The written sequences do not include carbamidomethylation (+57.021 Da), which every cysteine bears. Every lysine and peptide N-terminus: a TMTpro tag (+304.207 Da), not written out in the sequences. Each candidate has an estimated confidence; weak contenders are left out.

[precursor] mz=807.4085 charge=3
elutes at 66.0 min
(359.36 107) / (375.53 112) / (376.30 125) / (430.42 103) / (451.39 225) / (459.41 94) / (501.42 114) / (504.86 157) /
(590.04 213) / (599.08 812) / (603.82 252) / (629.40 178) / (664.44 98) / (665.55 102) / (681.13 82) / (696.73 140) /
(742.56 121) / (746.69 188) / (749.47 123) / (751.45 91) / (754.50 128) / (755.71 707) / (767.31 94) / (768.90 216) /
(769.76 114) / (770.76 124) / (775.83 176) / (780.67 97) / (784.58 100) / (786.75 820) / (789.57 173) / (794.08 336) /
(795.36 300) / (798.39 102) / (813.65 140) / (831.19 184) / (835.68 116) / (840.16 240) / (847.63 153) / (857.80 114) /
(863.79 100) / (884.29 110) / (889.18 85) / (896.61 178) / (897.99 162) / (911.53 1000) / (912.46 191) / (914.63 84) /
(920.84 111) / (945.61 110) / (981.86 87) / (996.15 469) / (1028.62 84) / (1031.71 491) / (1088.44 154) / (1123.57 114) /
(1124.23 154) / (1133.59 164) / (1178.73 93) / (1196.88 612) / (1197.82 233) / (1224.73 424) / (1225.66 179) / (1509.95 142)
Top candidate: ACQSCPSEPNTAALQAALAR
Match confidence: 99%
Modifications: only the fixed ones | Formula: C93[13C]7H167N29[15N]2O34S2 | Precursor mass error: +5.3 ppm | Cleavages seen: 14 of 19 | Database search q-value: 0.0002 | Order not fixed by the main ion series: C2-Q3, P6-E8, P9-T11
What each peak is: 359.36 y3, 430.42 y4, 501.42 y5, 629.40 y6, 742.56 y7, 813.65 y8, 1196.88 y12, 599.08 y12²⁺, 1509.95 y15, 755.71 y15²⁺, 835.68 y16²⁺, 376.30 b1, 664.44 b3, 751.45 b4, 911.53 b5, 1224.73 b8, 768.90 b11²⁺, 840.16 b13²⁺, 896.61 b14²⁺, 996.15 b16²⁺, 1031.71 b17²⁺, 1088.44 b18²⁺, 1123.57 b19²⁺, 831.19 b13-H2O²⁺, 912.46 b5+i, 1197.82 y12+i, 1225.66 b8+i

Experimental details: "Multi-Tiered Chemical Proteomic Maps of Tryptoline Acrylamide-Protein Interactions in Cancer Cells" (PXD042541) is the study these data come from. Material from Homo sapiens was analysed. Sample conditions: strain: Ramos; material: cells. Proteins were subjected to digestion with trypsin. Ion dissociation was performed by CID. Fragment m/z values are accurate only to about 0.5.